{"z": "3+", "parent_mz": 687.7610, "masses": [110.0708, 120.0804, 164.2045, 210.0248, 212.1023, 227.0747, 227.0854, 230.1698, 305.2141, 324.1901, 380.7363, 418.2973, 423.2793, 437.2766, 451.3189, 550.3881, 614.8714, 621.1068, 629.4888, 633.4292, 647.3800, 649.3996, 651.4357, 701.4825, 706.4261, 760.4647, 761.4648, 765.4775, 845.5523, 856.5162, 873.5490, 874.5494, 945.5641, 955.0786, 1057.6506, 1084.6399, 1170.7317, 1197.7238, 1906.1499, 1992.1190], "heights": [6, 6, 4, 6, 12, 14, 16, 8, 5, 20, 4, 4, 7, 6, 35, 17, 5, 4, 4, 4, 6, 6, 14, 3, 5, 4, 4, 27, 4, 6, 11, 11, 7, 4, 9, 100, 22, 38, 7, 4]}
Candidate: (tmtpro)-RADLIPNLVNTVK(tmtpro)
How sure: very strong
Mods: a TMTpro tag on the N-terminus and a TMTpro tag on K13; Molecular formula: C80[13C]14H163N21[15N]4O25; Theoretical neutral mass: 2060.2603 Da; Intensity explained: 68%; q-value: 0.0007; Measured neutral mass: 2060.261 Da
Fragment ions:
y1 +K(tmtpro)	451.3189
y2 +V	550.3881
y3 +T	651.4357
y4 +N	765.4775
b3 +(tmtpro)-RAD	647.3800
b3 2+	324.1901
b4 +L	760.4647
b4 2+	380.7363
b5 +I	873.5490
b5 2+	437.2766
b7 +PN	1084.6399
b8 +L	1197.7238
y3-H2O	633.4292
b5-NH3	856.5162
a5	845.5523
int(PN)	212.1023
tag ion	305.2141
b5 isotope	874.5494

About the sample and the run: The proteins had been digested by trypsin. Data were collected on Orbitrap Exploris 480. The software merged each recognised isotope cluster into one peak at charge 1.